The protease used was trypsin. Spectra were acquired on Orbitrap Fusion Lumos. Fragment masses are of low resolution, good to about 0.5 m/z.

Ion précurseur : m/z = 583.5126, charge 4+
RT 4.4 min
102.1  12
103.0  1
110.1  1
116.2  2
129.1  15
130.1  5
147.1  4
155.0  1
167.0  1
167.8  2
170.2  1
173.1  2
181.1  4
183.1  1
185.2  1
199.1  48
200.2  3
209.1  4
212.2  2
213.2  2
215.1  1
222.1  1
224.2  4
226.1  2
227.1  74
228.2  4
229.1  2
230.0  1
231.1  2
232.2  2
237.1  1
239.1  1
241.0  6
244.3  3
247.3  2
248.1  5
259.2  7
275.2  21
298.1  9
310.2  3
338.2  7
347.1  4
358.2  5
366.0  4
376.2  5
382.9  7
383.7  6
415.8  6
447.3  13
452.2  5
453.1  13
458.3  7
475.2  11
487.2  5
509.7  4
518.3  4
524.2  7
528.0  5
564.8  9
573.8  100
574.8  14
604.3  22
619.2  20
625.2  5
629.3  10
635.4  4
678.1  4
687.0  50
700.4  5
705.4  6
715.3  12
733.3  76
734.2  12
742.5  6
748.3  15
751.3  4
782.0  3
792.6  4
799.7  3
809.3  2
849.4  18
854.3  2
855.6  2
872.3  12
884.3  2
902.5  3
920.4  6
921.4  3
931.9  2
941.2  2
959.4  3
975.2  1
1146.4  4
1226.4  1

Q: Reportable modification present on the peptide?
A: Yes. Modification entry: carbamidomethylation on C3.

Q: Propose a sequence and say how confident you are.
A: KSC(+57.02)VEEPEPEPEATEGDGDKK
Confidence: 99%

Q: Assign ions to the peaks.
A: 129.1 y1-H2O | 147.1 y1 | 199.1 b2-NH3 | 224.2 y4^2 | 275.2 y2 | 310.2 y6^2 | 358.2 b3-H2O | 376.2 b3 | 447.3 y4 | 475.2 b4 | 564.8 y11-H2O^2 | 573.8 y11^2 | 604.3 b5 | 619.2 y6 | 629.3 y12-H2O^2 | 687.0 y13^2 | 715.3 b6-H2O | 733.3 b6 | 734.2 b6 isotope | 748.3 y7 | 751.3 y14^2 | 792.6 b14^2 | 849.4 y8 | 902.5 y9-H2O | 920.4 y9 | 921.4 y9 isotope | 959.4 b8

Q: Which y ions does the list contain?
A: y1, y2, y4, y6, y7, y8, y9, y11, y13 and y14.

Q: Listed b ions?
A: b3, b4, b5, b6, b8 and b14.